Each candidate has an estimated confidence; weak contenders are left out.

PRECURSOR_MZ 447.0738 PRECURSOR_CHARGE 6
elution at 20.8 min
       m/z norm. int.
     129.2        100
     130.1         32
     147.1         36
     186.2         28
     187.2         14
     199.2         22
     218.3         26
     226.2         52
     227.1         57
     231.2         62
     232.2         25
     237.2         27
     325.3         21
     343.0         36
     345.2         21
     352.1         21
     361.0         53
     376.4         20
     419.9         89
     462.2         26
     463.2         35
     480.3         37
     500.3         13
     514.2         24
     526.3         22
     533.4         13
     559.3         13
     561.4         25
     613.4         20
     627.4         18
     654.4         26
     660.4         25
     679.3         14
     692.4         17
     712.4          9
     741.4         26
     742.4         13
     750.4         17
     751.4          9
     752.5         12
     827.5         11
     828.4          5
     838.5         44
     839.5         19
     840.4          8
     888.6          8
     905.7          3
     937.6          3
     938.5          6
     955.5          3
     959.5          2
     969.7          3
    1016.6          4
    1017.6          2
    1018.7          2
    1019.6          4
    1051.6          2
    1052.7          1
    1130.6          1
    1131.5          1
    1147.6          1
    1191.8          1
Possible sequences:
#1 KDVHMPKHPELADKNVPNLHVMK	99%
Elemental formula: C118H193N35O32S2
Precursor error: -0.0 ppm
Explained intensity: 52%
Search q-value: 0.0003
Precursor neutral mass: 2676.399 Da
Order not shown by the fragments: K1-V3, M5-A12, H20-M22
Annotated peaks:
m/z 129.2: y1-H2O
m/z 419.9: y7^2
m/z 227.1: b2-NH3
m/z 226.2: b2-H2O
m/z 838.5: y7
m/z 480.3: b4
m/z 147.1: y1
m/z 343.0: b3
m/z 463.2: b4-NH3
m/z 741.4: y6
m/z 462.2: b4-H2O or b12^3
m/z 514.2: y4
m/z 526.3: y9^2
m/z 839.5: y7 13C
m/z 627.4: y5
m/z 692.4: b12^2
m/z 500.3: b13^3
m/z 742.4: y6 13C
m/z 937.6: y8
m/z 955.5: b8-H2O
m/z 1051.6: y9
m/z 1052.7: y9 13C

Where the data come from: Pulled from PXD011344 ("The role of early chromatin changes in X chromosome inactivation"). The sample was sourced from Mus musculus. Sample conditions: strain: TX1072 female embryonic stem cell line or derived clone; material: embryonic stem cell nuclear extract; extract: anti-FLAG immunoprecipitation, on-bead digest. Digest: trypsin. Instrument: Orbitrap Fusion, HCD. Fragment masses are of low resolution, good to about 0.5 m/z.